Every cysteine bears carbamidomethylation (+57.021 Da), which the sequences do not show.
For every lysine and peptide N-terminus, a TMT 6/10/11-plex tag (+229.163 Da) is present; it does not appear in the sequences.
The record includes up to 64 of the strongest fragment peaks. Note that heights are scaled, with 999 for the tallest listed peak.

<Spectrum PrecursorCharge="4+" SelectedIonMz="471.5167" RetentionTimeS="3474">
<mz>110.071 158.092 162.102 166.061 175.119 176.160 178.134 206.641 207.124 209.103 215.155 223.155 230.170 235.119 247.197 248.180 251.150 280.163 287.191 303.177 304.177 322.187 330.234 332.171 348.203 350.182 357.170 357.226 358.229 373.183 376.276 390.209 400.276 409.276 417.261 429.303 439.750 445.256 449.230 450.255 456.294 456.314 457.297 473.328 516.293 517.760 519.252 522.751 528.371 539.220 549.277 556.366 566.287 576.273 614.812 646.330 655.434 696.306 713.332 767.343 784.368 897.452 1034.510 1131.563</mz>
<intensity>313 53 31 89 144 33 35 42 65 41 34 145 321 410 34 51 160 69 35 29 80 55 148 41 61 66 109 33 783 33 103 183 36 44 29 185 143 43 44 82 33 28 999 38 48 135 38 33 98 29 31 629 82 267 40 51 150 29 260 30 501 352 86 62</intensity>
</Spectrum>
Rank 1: QVVVPPHLAHGESGAR
Conf.: confident
Elemental formula: C80[13C]4H136N25[15N]O23; Mass error: +0.0 ppm; Backbone bonds with an ion: 14 of 15; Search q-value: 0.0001; Measured neutral mass: 1882.038 Da; Order not fixed by the main ion series: G14-A15
Annotation:
457.297  b2
358.229  b1
556.366  b3
784.368  y8
235.119  int PH
897.452  y9
230.170  whole tag
110.071  immonium H
576.273  y6
713.332  y7
429.303  a2
390.209  y4
251.150  int HL
655.434  b4
330.234  a1
223.155  int HL-CO
175.119  y1
517.760  y10²⁺
357.170  y7²⁺
528.371  a3
1034.510  y10
566.287  y11²⁺
207.124  int PH-CO
1131.563  y11
348.203  int PHL
322.187  int HLA
158.092  y1-NH3
516.293  int PPHLA
449.230  y9²⁺
445.256  int PPHL
332.171  int PPH
209.103  int AH
614.812  y12²⁺
519.252  y5
373.183  y4-NH3
767.343  y8-NH3
303.177  y3
696.306  y7-NH3

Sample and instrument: organism=Sus scrofa domesticus. Lung proteins extracted by boiling in SDS/NP-40 lysis buffer, BCA and in-gel quantitation, TMT 11-plex labelling, peptide fractionation, Orbitrap LC-MS with MS2, SPS-MS3 or RTS-MS3 acquisition. The proteins had been digested by trypsin. Measured on Orbitrap Fusion Lumos (HCD).